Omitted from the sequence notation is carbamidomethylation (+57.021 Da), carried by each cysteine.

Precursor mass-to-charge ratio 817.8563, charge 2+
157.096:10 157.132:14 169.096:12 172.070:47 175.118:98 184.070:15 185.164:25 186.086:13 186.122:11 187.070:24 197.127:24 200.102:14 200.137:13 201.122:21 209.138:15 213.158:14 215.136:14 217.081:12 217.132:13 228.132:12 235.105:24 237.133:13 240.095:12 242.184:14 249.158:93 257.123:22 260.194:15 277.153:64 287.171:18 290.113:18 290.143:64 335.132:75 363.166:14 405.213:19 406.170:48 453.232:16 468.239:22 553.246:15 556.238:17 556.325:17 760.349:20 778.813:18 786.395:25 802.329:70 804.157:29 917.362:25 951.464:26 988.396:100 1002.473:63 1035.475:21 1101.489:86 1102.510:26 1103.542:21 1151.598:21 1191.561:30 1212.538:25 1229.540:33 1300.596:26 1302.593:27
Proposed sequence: GNYAQIADSFYDDR, probability 0.99
Elemental formula: C71H99N19O26; Theoretical neutral mass: 1633.7009 Da; Error: -1.7 ppm; Explained intensity: 45%; Bond coverage: 9 of 13; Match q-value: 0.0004
Interpreted peaks:
- 988.396: y8+
- 175.118: y1+
- 1101.489: y9+
- 335.132: b3+
- 802.329: y6+
- 290.143: y2+
- 406.170: b4+
- 172.070: b2+
- 1229.540: y10+
- 1300.596: y11+
- 1212.538: b11-H2O+
- 917.362: y7+
- 187.070: internal AD
- 235.105: internal YA
- 363.166: internal YAQ
- 200.102: internal AQ

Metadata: Protease for the digest: trypsin. MS used: Q Exactive.